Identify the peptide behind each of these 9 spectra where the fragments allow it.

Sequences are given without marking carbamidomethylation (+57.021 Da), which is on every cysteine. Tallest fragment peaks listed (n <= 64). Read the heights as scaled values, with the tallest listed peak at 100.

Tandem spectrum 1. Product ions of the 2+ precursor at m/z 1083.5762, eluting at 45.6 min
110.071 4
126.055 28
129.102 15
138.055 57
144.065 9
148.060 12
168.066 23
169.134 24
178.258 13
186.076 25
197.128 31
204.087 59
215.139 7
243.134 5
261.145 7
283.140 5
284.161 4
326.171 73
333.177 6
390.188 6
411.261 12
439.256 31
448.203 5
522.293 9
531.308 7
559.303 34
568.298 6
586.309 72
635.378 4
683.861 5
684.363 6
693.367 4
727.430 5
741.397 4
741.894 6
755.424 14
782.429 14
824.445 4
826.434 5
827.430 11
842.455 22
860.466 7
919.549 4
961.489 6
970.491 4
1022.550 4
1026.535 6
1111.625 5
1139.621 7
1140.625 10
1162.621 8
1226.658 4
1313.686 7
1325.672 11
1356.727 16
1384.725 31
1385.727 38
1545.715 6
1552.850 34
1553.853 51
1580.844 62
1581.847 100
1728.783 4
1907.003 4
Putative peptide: no confident match

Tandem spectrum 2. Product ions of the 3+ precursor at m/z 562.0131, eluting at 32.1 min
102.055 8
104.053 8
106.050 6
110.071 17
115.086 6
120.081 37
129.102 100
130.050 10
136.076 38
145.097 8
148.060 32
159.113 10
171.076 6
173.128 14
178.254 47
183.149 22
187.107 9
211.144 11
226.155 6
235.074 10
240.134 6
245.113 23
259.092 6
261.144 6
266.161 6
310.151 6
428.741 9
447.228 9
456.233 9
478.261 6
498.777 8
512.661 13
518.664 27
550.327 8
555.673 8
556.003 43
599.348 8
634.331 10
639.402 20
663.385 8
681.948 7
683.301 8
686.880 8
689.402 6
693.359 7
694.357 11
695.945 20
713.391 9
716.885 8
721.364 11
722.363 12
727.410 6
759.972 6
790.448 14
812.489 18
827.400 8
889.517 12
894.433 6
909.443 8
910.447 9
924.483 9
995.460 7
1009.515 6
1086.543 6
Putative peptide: no reliable match

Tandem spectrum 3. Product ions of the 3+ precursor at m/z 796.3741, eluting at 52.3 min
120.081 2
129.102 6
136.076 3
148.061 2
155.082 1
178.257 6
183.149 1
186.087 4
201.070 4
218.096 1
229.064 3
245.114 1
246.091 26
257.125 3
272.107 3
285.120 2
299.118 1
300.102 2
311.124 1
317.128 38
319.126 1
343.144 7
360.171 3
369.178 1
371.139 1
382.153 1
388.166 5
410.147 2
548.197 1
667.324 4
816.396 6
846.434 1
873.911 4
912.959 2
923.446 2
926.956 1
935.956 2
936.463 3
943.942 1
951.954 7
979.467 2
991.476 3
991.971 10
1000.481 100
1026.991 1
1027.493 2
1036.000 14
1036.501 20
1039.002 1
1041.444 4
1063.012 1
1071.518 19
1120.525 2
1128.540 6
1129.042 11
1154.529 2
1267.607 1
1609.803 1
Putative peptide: MNAAYSGYVYTHRLFHRGED
Match probability: 90%
Also possible: nothing close
Calculated monoisotopic mass: 2386.0913 Da
Precursor mass error: +3.8 ppm
Bonds covered: 6 of 19
Interpreted peaks:
120.081 2 F immonium
129.102 6 unknown
136.076 3 Y immonium
148.061 2 unknown
155.082 1 unknown
178.257 6 unknown
183.149 1 unknown
186.087 4 internal NA
201.070 4 unknown
218.096 1 a(2)
229.064 3 b(2)-NH3
245.114 1 unknown
246.091 26 b(2)
257.125 3 internal NAA
272.107 3 unknown
285.120 2 unknown
299.118 1 b(3)-H2O
300.102 2 b(3)-NH3
311.124 1 unknown
317.128 38 b(3)
319.126 1 unknown
343.144 7 unknown
360.171 3 a(4)
369.178 1 unknown
371.139 1 b(4)-NH3
382.153 1 unknown
388.166 5 b(4)
410.147 2 unknown
548.197 1 unknown
667.324 4 unknown
816.396 6 unknown
846.434 1 unknown
873.911 4 unknown
912.959 2 unknown
923.446 2 unknown
926.956 1 unknown
935.956 2 unknown
936.463 3 unknown
943.942 1 unknown
951.954 7 unknown
979.467 2 unknown
991.476 3 y(16)-H2O++
991.971 10 y(16)-NH3++
1000.481 100 y(16)++
1026.991 1 y(17)-H2O++
1027.493 2 y(17)-NH3++
1036.000 14 y(17)++
1036.501 20 y(17)++ isotope
1039.002 1 unknown
1041.444 4 unknown
1063.012 1 b(18)++
1071.518 19 y(18)++
1120.525 2 unknown
1128.540 6 y(19)++
1129.042 11 y(19)++ isotope
1154.529 2 unknown
1267.607 1 y(10)
1609.803 1 unknown

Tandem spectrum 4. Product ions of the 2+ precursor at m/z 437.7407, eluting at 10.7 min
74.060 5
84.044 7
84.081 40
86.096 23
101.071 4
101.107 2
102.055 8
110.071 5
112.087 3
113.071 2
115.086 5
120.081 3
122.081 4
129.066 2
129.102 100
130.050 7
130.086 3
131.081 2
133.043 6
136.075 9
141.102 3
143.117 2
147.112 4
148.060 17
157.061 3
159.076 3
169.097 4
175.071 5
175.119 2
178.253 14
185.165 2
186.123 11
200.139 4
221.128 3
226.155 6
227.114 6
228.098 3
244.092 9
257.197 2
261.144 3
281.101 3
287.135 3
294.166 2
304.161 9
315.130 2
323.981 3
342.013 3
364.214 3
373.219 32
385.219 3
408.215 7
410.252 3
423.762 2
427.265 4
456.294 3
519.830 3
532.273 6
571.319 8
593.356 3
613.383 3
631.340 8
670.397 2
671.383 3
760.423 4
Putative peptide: SRVIDRE
Match probability: 90%
Also possible: nothing close
Calculated monoisotopic mass: 873.4668 Da
Precursor mass error: +0.0 ppm
Bonds covered: 5 of 6
Interpreted peaks:
74.060 5 unknown
84.044 7 E-H2O immonium
84.081 40 unknown
86.096 23 L/I immonium
101.071 4 unknown
101.107 2 unknown
102.055 8 E immonium
110.071 5 unknown
112.087 3 R-NH3 immonium
113.071 2 unknown
115.086 5 unknown
120.081 3 unknown
122.081 4 unknown
129.066 2 unknown
129.102 100 unknown
130.050 7 y(1)-H2O
130.086 3 unknown
131.081 2 unknown
133.043 6 unknown
136.075 9 unknown
141.102 3 unknown
143.117 2 unknown
147.112 4 unknown
148.060 17 y(1)
157.061 3 unknown
159.076 3 unknown
169.097 4 unknown
175.071 5 unknown
175.119 2 unknown
178.253 14 unknown
185.165 2 unknown
186.123 11 unknown
200.139 4 unknown
221.128 3 unknown
226.155 6 unknown
227.114 6 b(2)-NH3
228.098 3 unknown
244.092 9 unknown
257.197 2 unknown
261.144 3 unknown
281.101 3 unknown
287.135 3 y(2)-NH3
294.166 2 unknown
304.161 9 y(2)
315.130 2 unknown
323.981 3 unknown
342.013 3 unknown
364.214 3 b(6)++
373.219 32 unknown
385.219 3 y(6)-H2O++
408.215 7 unknown
410.252 3 unknown
423.762 2 unknown
427.265 4 unknown
456.294 3 b(4)
519.830 3 unknown
532.273 6 y(4)
571.319 8 b(5)
593.356 3 unknown
613.383 3 unknown
631.340 8 y(5)
670.397 2 unknown
671.383 3 unknown
760.423 4 unknown

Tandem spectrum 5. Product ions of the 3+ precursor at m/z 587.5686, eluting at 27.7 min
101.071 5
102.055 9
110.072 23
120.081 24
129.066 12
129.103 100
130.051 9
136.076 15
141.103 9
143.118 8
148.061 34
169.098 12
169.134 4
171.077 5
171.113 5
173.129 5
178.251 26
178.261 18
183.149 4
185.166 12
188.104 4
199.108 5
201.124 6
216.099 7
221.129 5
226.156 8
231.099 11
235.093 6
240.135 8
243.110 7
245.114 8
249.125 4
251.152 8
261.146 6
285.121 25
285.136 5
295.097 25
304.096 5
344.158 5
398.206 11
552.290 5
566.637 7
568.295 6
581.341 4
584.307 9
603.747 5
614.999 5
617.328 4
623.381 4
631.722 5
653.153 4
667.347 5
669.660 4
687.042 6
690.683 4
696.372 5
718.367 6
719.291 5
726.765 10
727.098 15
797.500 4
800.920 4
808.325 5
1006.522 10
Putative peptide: none found

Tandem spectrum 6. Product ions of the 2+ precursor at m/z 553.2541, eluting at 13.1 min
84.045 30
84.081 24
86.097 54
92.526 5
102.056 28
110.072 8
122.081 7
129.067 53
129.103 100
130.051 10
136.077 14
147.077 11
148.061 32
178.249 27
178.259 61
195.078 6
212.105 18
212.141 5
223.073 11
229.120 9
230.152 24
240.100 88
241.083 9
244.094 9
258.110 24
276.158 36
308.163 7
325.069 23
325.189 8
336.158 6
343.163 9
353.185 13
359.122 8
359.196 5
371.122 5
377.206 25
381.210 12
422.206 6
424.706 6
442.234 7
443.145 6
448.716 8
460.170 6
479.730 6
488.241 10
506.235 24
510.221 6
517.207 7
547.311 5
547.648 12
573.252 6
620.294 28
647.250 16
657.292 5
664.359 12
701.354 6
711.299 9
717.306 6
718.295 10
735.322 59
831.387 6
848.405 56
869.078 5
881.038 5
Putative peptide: EQLDNETKE
Match probability: 95%
Also possible: nothing close
Calculated monoisotopic mass: 1104.4935 Da
Precursor mass error: +0.1 ppm
Bonds covered: 6 of 8
Interpreted peaks:
84.045 30 E-H2O immonium
84.081 24 K-NH3 immonium
86.097 54 L/I immonium
92.526 5 unknown
102.056 28 a(1)
110.072 8 unknown
122.081 7 unknown
129.067 53 unknown
129.103 100 unknown
130.051 10 y(1)-H2O
136.077 14 unknown
147.077 11 unknown
148.061 32 y(1)
178.249 27 unknown
178.259 61 unknown
195.078 6 unknown
212.105 18 unknown
212.141 5 internal TK-H2O
223.073 11 unknown
229.120 9 internal LD
230.152 24 internal TK
240.100 88 b(2)-H2O
241.083 9 b(2)-NH3
244.094 9 internal NE
258.110 24 b(2)
276.158 36 y(2)
308.163 7 unknown
325.069 23 unknown
325.189 8 unknown
336.158 6 unknown
343.163 9 internal LDN
353.185 13 b(3)-H2O
359.122 8 internal DNE
359.196 5 y(3)-H2O
371.122 5 unknown
377.206 25 y(3)
381.210 12 unknown
422.206 6 unknown
424.706 6 y(7)++
442.234 7 unknown
443.145 6 unknown
448.716 8 unknown
460.170 6 internal DNET
479.730 6 b(8)++
488.241 10 y(4)-H2O
506.235 24 unknown
510.221 6 unknown
517.207 7 unknown
547.311 5 unknown
547.648 12 unknown
573.252 6 unknown
620.294 28 y(5)
647.250 16 unknown
657.292 5 unknown
664.359 12 unknown
701.354 6 unknown
711.299 9 b(6)-H2O
717.306 6 y(6)-H2O
718.295 10 y(6)-NH3
735.322 59 y(6)
831.387 6 y(7)-NH3
848.405 56 y(7)
869.078 5 unknown
881.038 5 unknown

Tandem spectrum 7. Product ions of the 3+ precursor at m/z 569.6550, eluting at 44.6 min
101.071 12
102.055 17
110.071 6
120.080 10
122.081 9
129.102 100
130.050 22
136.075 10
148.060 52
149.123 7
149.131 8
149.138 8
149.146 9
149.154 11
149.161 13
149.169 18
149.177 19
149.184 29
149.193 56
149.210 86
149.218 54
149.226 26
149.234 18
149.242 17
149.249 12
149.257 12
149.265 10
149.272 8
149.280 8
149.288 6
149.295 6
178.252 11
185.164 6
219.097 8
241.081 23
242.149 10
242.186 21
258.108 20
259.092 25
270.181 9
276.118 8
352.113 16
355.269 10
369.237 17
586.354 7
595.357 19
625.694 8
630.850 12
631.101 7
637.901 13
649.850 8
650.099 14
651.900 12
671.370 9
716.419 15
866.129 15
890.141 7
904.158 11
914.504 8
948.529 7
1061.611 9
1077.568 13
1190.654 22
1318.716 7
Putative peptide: LKLYMIRLGTLEQE
Match probability: 90%
Also possible: nothing close
Calculated monoisotopic mass: 1705.9437 Da
Precursor mass error: -0.3 ppm
Bonds covered: 6 of 13
Interpreted peaks:
101.071 12 Q immonium
102.055 17 E immonium
110.071 6 unknown
120.080 10 unknown
122.081 9 unknown
129.102 100 unknown
130.050 22 y(1)-H2O
136.075 10 Y immonium
148.060 52 y(1)
149.123 7 unknown
149.131 8 unknown
149.138 8 unknown
149.146 9 unknown
149.154 11 unknown
149.161 13 unknown
149.169 18 unknown
149.177 19 unknown
149.184 29 unknown
149.193 56 unknown
149.210 86 unknown
149.218 54 unknown
149.226 26 unknown
149.234 18 unknown
149.242 17 unknown
149.249 12 unknown
149.257 12 unknown
149.265 10 unknown
149.272 8 unknown
149.280 8 unknown
149.288 6 unknown
149.295 6 unknown
178.252 11 unknown
185.164 6 unknown
219.097 8 unknown
241.081 23 unknown
242.149 10 unknown
242.186 21 b(2)
258.108 20 y(2)-H2O
259.092 25 y(2)-NH3
270.181 9 unknown
276.118 8 y(2)
352.113 16 unknown
355.269 10 b(3)
369.237 17 unknown
586.354 7 b(10)-H2O++
595.357 19 b(10)++
625.694 8 unknown
630.850 12 unknown
631.101 7 unknown
637.901 13 unknown
649.850 8 unknown
650.099 14 unknown
651.900 12 b(11)++
671.370 9 unknown
716.419 15 b(12)++
866.129 15 unknown
890.141 7 unknown
904.158 11 unknown
914.504 8 unknown
948.529 7 unknown
1061.611 9 unknown
1077.568 13 unknown
1190.654 22 unknown
1318.716 7 unknown

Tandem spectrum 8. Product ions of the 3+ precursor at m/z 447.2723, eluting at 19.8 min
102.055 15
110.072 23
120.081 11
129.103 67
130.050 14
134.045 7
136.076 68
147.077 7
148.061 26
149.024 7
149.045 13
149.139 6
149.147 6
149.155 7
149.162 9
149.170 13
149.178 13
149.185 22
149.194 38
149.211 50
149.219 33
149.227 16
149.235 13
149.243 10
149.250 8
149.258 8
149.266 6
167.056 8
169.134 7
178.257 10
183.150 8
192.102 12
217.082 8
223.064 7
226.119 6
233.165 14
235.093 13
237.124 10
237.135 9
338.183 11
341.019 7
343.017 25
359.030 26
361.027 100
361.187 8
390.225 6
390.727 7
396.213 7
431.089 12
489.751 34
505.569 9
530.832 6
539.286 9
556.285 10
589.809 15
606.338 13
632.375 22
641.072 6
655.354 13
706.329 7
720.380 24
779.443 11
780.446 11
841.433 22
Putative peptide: unidentified

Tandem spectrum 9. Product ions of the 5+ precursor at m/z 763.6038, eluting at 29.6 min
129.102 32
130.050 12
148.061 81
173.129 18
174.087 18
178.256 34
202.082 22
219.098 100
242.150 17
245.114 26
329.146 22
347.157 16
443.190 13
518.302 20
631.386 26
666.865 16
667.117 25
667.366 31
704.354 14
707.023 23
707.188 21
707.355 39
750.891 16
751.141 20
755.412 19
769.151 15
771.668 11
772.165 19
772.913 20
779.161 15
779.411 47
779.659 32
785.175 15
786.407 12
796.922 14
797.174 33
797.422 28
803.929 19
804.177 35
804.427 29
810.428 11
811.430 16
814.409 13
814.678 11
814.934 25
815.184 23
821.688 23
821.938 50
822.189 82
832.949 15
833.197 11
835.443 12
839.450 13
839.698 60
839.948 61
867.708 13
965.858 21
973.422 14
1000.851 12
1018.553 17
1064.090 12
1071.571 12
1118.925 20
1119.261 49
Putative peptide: no confident match

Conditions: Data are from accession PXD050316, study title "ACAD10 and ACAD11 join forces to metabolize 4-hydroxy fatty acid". Sample: Homo sapiens. The protease used was Glu-C. Instrument used: Orbitrap Fusion Lumos. Fragmentation used: HCD.